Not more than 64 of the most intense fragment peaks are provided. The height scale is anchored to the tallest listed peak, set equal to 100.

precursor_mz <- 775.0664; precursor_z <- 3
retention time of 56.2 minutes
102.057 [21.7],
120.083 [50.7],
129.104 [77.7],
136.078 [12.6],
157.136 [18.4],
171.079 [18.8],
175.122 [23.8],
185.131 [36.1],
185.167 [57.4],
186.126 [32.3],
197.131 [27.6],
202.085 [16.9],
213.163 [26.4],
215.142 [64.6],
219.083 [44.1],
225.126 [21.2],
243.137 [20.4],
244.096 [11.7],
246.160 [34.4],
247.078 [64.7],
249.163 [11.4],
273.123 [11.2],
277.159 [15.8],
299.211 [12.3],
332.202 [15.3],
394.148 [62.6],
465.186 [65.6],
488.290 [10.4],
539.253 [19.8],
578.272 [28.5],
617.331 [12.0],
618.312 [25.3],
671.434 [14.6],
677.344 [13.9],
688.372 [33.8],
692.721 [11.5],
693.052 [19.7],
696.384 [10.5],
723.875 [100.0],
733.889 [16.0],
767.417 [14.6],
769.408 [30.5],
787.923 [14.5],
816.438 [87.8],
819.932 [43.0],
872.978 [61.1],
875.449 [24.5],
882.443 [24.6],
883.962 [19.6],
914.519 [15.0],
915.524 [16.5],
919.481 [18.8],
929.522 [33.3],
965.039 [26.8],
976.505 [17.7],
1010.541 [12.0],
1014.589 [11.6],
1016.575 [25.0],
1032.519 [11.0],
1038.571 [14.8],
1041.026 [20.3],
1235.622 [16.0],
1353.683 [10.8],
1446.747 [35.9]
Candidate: ELENAQTAIDDLKDAYSGTLR (prob. 99%)
Modifications: none; Theoretical neutral mass: 2322.1339 Da; Error: +18.7 ppm; Share of listed intensity explained: 28%; Bond coverage: 13 of 20; Precursor neutral mass: 2322.177 Da; Order not fixed by the main ion series: E1-L2, D10-L12, Y16-L20
Fragment matches:
a2 215.14
y15++ 819.93
y3-H2O++ 186.13
y14++ 769.41
y8 882.44
y16-NH3++ 875.45
y1 175.12
a1 102.06
b2-H2O 225.13
b2 243.14
y19++ 1041.03
b5-H2O 539.25
y16++ 883.96
y17++ 919.48
y18++ 976.51
y13++ 733.89
y7 767.42
y12++ 677.34
imm Y 136.08
y9 1010.54
y19-NH3++ 1032.52
y12 1353.68
y6 696.38

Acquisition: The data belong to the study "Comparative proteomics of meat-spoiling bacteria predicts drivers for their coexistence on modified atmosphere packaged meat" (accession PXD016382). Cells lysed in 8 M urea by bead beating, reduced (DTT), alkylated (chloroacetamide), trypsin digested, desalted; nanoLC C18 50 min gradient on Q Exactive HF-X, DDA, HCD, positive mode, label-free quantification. The sample: material: bacterial cells; medium: meat simulation medium; time: exponential growth phase. The peptides result from digestion with trypsin. Fragmentation was carried out by HCD, with Q Exactive HF-X as the instrument.